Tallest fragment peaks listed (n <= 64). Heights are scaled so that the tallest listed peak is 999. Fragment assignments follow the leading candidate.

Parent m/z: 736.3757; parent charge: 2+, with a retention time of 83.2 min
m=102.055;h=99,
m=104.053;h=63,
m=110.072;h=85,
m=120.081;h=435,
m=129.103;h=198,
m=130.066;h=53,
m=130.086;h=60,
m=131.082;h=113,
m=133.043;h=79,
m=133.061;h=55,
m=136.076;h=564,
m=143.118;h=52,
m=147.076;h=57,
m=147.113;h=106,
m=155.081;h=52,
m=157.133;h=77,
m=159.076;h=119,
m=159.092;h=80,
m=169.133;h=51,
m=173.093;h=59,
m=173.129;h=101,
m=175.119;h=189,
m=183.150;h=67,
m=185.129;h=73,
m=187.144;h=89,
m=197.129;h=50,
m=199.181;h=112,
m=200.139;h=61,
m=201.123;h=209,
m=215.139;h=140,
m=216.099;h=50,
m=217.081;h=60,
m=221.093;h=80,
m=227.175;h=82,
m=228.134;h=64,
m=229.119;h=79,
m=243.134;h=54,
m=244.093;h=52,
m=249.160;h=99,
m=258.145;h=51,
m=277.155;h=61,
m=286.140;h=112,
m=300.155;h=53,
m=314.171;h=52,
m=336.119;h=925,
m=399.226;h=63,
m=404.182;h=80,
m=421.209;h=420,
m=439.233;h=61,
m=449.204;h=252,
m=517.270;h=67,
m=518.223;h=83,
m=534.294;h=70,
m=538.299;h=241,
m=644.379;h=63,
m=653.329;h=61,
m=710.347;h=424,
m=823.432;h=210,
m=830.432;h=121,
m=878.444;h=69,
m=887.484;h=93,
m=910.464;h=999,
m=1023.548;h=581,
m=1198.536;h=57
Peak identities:
175.119	y1
439.233	y3
538.299	y4
653.329	y5
710.347	y6
823.432	y7
910.464	y8
1023.548	y9
221.093	b2
336.119	b3
449.204	b4
421.209	a4
173.129	int. IS-CO
199.181	int. II-CO
201.123	int. IS
227.175	int. II
229.119	int. DI
258.145	int. SLG
286.140	int. GDI
399.226	int. GDII
136.076	Imm-Y
Best hit: YGDIISLGDVYTR, 99%
Mass error: +0.9 ppm
Intensity explained: 62%
Bonds covered: 10 of 12
Protein match: Coatomer beta subunit (GL50803_0088082, A8B1Y6)
Residues: 158-170
Protein's organism: Giardia intestinalis
Neutral mass: 1470.737 Da
Residues the ladder does not order: Y1-G2, Y11-T12

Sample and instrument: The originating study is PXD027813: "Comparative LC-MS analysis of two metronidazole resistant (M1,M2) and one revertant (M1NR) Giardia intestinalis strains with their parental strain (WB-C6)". The origin of the sample is Giardia lamblia ATCC 50803. Sample details: material: trophozoite cells; medium: TYI-S-33; strain: WB-C6; genotype: parental, metronidazole sensitive. Peptides were produced with trypsin as the protease. The peptide ions were fragmented by HCD; the mass spectrometer was Q Exactive Plus.